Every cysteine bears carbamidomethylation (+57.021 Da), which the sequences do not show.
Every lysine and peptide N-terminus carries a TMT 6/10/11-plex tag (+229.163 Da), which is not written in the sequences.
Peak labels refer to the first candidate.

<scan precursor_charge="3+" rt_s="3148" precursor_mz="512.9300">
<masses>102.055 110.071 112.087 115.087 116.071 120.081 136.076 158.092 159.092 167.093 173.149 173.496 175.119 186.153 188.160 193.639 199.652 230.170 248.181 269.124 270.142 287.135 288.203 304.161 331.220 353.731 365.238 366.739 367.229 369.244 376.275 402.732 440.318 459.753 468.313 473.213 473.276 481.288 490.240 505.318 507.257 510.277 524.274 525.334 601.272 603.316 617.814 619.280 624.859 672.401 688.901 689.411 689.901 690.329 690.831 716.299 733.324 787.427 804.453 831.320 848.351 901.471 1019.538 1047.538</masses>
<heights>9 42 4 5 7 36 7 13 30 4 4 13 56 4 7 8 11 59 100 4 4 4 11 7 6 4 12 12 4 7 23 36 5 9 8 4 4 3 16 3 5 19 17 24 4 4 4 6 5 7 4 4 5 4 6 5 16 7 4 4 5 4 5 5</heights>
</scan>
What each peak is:
- E immonium, 102.055
- R-NH3 immonium, 112.087
- F immonium, 120.081
- y1-NH3, 158.092
- W immonium, 159.092
- y1, 175.119
- b1 2+, 193.639
- tag ion, 230.170
- y2-NH3, 287.135
- y2, 304.161
- b5 2+, 402.732
- b6 2+, 459.753
- b2-NH3, 468.313
- y3-NH3, 473.213
- y3, 490.240
- p-NH3 3+, 507.257
- b7 2+, 524.274
- b3-NH3, 525.334
- y4-H2O, 601.272
- y4, 619.280
- b4-NH3, 672.401
- y5-NH3, 716.299
- y5, 733.324
- b5-NH3, 787.427
- b5, 804.453
- y6-NH3, 831.320
- y6, 848.351
- b6-NH3, 901.471
- b7, 1047.538
Sequence: RVGFDNEWER
How sure: 99%
PTMs: only the fixed ones | Formula: C65[13C]4H102N19[15N]O20 | Bonds covered: 7 of 9 | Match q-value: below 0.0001 | Residues the ladder does not order: V2-F4

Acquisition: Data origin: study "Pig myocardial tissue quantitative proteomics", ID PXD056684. The origin of the sample is Sus scrofa domesticus. Conditions of this sample: strain: Large White; material: myocardial tissue. The protease used was trypsin. Recorded with HCD fragmentation (instrument: Orbitrap Fusion).